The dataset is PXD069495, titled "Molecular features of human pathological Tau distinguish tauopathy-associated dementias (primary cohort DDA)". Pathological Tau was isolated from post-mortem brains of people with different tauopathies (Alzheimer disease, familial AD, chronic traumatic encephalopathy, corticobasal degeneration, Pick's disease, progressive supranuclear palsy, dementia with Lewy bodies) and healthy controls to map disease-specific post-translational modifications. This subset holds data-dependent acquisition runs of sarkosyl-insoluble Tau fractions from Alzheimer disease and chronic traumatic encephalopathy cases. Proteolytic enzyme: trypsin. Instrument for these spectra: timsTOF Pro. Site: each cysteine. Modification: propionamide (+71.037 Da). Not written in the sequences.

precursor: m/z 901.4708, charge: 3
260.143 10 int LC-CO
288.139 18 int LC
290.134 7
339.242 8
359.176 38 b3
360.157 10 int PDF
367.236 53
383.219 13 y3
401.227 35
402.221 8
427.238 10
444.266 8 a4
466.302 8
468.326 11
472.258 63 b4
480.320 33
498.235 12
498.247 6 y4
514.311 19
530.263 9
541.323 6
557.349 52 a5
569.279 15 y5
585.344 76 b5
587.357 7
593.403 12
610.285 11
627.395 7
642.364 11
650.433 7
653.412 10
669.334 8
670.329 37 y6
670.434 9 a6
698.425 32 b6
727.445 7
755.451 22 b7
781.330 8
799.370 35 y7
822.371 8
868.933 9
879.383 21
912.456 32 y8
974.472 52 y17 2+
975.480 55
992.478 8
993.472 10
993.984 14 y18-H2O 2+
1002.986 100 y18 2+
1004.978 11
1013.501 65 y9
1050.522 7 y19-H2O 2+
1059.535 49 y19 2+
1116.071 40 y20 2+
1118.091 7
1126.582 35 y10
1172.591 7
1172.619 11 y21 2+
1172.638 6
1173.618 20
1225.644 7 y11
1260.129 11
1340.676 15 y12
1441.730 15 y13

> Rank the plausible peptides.
ALCLLLGPDFFTDVITIETADHAR (0.99)

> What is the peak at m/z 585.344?
At m/z 585.344: b5, corresponding to the first 5 residues (ALCLL), charge 1+.

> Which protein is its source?
Major vault protein (MVP, Q14764), residues 513 to 536.

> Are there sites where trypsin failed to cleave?
There are none.